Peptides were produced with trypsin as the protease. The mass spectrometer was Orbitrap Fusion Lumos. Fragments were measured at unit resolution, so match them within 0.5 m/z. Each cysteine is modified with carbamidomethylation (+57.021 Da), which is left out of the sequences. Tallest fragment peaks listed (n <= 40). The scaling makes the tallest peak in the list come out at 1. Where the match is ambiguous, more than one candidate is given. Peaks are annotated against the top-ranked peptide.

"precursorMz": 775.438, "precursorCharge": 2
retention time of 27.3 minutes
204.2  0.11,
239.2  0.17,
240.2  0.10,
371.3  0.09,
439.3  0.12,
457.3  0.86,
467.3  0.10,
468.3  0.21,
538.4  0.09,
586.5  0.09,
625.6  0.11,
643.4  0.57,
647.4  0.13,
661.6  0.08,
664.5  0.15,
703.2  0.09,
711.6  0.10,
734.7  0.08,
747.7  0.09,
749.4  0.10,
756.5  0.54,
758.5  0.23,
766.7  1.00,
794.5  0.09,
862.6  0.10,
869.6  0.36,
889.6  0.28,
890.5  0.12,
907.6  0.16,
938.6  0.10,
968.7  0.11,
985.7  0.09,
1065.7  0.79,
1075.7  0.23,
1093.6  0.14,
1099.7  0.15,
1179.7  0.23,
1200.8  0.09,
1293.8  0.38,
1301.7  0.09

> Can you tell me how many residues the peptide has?
Residues: 15.

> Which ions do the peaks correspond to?
y2 +GK 204.2; y5 +PGV 457.3; y7 +GE 643.4; y8 +I 756.5; y9 +L 869.6; y10 +V 968.7; y11 +P 1065.7; y12 +N 1179.7; y13 +N 1293.8; y13(2+) 647.4; y14(2+) +K 711.6; b3 +QKN 371.3; b7 794.5; b8 +I 907.6; b10 +GE 1093.6; y5-H2O 439.3; b2-H2O 239.2; b4-H2O 467.3; b4-NH3 468.3; b6-NH3 664.5; b8-H2O 889.6; b10-H2O 1075.7; prec-H2O(2+) 766.7

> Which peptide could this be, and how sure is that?
QKNNPVLIGEPGVGK (very strong, 99%)

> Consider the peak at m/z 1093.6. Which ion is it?
m/z 1093.6 is due to b10, that is, the first 10 residues (QKNNPVLIGE), charge 1+.

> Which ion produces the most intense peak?
m/z 766.7 represents prec-H2O(2+), namely the whole peptide after loss of water.

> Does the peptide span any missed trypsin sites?
Uncut after K2; total 1.